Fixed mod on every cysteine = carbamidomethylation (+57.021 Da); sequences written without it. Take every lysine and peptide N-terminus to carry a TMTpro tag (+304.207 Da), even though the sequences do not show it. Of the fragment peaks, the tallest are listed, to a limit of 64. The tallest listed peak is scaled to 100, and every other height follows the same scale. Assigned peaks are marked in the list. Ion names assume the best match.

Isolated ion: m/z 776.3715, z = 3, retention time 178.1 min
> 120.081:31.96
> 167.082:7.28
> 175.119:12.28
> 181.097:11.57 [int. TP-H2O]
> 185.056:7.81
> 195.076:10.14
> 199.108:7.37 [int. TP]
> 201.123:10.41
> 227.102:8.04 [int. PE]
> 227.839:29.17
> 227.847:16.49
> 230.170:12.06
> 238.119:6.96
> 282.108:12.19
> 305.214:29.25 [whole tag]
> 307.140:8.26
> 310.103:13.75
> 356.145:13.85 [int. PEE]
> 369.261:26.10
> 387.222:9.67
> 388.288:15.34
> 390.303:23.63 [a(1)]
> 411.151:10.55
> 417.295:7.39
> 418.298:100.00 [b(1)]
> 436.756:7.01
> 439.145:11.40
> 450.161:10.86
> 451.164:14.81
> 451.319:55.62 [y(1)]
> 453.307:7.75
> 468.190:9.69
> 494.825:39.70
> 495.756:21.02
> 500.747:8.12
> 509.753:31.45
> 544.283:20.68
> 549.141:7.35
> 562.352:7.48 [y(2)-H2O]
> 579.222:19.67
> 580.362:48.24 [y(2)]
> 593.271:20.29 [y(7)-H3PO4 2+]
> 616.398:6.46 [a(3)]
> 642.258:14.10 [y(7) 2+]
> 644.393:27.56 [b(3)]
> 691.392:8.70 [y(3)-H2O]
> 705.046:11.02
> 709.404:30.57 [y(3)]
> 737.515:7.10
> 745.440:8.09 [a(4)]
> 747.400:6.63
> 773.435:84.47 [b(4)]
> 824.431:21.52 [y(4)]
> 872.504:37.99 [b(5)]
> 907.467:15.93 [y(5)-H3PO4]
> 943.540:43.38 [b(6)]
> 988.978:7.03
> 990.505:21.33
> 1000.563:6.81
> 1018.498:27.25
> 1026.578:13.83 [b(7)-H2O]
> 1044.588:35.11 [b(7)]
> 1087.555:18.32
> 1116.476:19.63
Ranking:
1. LPEEVATPT(+79.97)T(+79.97)DEEK (prob. 99%)
Mods: phosphorylation on T9 and phosphorylation on T10
Molecular formula: C82[13C]14H159N17[15N]4O40P2
Calculated mass: 2326.0880 Da
Matched intensity: 54%
Backbone bonds with an ion: 10 of 13
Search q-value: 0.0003
Taxon: Homo sapiens

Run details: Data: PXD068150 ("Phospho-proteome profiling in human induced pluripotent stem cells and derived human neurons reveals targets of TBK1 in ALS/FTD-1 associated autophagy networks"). Sampled organism(s): Homo sapiens. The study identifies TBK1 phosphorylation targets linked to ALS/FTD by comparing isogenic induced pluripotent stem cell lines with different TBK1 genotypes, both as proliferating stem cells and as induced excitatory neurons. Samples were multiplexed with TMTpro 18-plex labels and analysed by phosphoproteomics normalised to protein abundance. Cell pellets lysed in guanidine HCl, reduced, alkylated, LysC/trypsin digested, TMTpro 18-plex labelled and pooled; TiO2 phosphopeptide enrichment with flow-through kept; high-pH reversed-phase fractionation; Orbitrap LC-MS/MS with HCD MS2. Conditions of this sample: method: TMTpro 18-plex, Orbitrap HCD MS2. Protein digestion was performed with trypsin. Fragmentation: HCD.